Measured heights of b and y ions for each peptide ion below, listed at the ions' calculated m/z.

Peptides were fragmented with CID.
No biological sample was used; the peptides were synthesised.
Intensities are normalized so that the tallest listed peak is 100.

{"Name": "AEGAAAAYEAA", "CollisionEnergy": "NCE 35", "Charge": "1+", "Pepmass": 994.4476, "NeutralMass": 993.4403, "peak_list": [[400.183, 1, "b(5)"], [453.198, 8, "y(4)"], [471.220, 6, "b(6)"], [524.235, 7, "y(5)"], [542.257, 13, "b(7)"], [595.272, 4, "y(6)"], [666.309, 3, "y(7)"], [705.320, 31, "b(8)"], [794.368, 4, "y(9)"], [834.363, 70, "b(9)"], [905.400, 100, "b(10)"], [923.411, 2, "y(10)"]]}

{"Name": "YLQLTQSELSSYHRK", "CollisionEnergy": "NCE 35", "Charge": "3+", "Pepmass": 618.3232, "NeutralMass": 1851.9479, "peak_list": [[277.155, 14, "b(2)"], [405.213, 11, "b(3)"], [445.746, 2, "y(7)^2"], [510.267, 1, "y(8)^2"], [518.297, 6, "b(4)"], [553.783, 3, "y(9)^2"], [603.336, 1, "y(4)"], [668.336, 23, "y(11)^2"], [724.878, 40, "y(12)^2"], [788.908, 100, "y(13)^2"], [845.450, 10, "y(14)^2"]]}

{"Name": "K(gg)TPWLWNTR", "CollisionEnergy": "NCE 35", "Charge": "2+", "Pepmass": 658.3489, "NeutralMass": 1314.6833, "peak_list": [[344.193, 19, "b(2)"], [390.210, 4, "y(3)"], [441.246, 1, "b(3)"], [486.756, 1, "y(7)^2"], [576.289, 13, "y(4)"], [627.325, 2, "b(4)"], [689.373, 8, "y(5)"], [740.409, 7, "b(5)"], [875.452, 4, "y(6)"], [926.488, 4, "b(6)"], [972.505, 100, "y(7)"], [1040.531, 1, "b(7)"], [1073.553, 2, "y(8)"]]}

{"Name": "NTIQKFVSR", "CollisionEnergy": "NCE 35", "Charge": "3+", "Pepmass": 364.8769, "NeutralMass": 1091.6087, "peak_list": [[175.119, 4, "y(1)"], [216.098, 22, "b(2)"], [254.648, 17, "y(4)^2"], [262.151, 17, "y(2)"], [318.695, 4, "y(5)^2"], [329.182, 4, "b(3)"], [361.219, 9, "y(3)"], [382.724, 30, "y(6)^2"], [416.240, 13, "b(7)^2"], [439.266, 100, "y(7)^2"], [489.790, 17, "y(8)^2"], [508.288, 9, "y(4)"]]}

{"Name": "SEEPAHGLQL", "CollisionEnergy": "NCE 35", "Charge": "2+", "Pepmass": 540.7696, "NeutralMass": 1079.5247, "peak_list": [[217.082, 23, "b(2)"], [260.160, 8, "y(2)"], [346.124, 16, "b(3)"], [368.211, 1, "y(7)^2"], [411.193, 3, "b(8)^2"], [430.266, 3, "y(4)"], [432.732, 5, "y(8)^2"], [443.177, 3, "b(4)"], [475.222, 100, "b(9)^2"], [497.254, 4, "y(9)^2"], [514.214, 6, "b(5)"], [567.325, 3, "y(5)"], [638.362, 2, "y(6)"], [651.273, 5, "b(6)"], [708.295, 2, "b(7)"], [735.415, 45, "y(7)"], [821.379, 25, "b(8)"], [864.457, 20, "y(8)"], [949.437, 10, "b(9)"]]}

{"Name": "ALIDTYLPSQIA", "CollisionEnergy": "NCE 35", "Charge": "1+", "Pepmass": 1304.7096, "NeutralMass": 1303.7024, "peak_list": [[515.282, 52, "y(5)"], [628.366, 18, "y(6)"], [677.350, 20, "b(6)"], [790.435, 41, "b(7)"], [791.430, 4, "y(7)"], [887.487, 2, "b(8)"], [892.477, 1, "y(8)"], [974.519, 4, "b(9)"], [1007.504, 2, "y(9)"], [1102.578, 41, "b(10)"], [1120.589, 1, "y(10)"], [1215.662, 100, "b(11)"]]}

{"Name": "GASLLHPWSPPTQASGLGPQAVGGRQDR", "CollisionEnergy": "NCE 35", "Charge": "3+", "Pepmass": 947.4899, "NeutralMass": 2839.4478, "peak_list": [[579.325, 11, "b(6)"], [631.327, 2, "y(5)"], [794.399, 13, "b(16)^2"], [897.964, 1, "y(18)^2"], [990.006, 7, "y(20)^2"], [1083.565, 9, "y(10)"], [1131.572, 100, "y(22)^2"], [1200.102, 14, "y(23)^2"], [1256.644, 3, "y(24)^2"], [1333.675, 5, "b(27)^2"]]}